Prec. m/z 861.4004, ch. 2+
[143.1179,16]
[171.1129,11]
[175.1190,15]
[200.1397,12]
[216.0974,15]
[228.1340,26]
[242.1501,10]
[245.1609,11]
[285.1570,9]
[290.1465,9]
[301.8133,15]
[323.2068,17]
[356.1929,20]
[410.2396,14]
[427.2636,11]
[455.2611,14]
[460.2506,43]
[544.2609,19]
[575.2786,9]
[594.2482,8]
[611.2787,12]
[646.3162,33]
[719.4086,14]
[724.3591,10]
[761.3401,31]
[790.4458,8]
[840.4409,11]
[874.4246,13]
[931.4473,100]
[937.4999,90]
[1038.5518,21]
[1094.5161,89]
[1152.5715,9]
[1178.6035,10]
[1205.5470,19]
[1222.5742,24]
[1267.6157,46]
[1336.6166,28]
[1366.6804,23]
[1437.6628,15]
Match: GINTNQYGLDADGIDR [90%]
Modified residues: none | Elemental formula: C71H112N22O28 | Monoisotopic mass: 1720.8016 Da | Explained intensity: 58% | Bonds covered: 13 of 15 | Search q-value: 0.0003 | Protein match: Uncharacterized protein (SMACR_03183, A0A8S8ZYU0) | Location: 111-126 | Peptide ends: one end was not made by the enzyme
Peak annotations: 931.4473 -> y9, 1094.5161 -> y10, 460.2506 -> y4, 646.3162 -> y6, 761.3401 -> y7, 1336.6166 -> y12, 228.1340 -> int(IN), 1222.5742 -> y11, 1205.5470 -> y11-NH3, 143.1179 -> a2, 1437.6628 -> y13, 175.1190 -> y1, 216.0974 -> int(NT), 874.4246 -> y8, 200.1397 -> int(IN-CO), 611.2787 -> b6-NH3, 171.1129 -> b2, 285.1570 -> b3, 575.2786 -> y5, 290.1465 -> y2

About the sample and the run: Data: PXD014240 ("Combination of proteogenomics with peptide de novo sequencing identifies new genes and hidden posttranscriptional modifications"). The sample was prepared from Sordaria macrospora. Recorded for this sample: strain: R19027 (wild type); genotype: wild type; genome: PRJNA391581; material: mycelium; time: 7 days; medium: BMM liquid medium; method: trypsin digestion, pH 8. Peptides were generated by digestion with trypsin.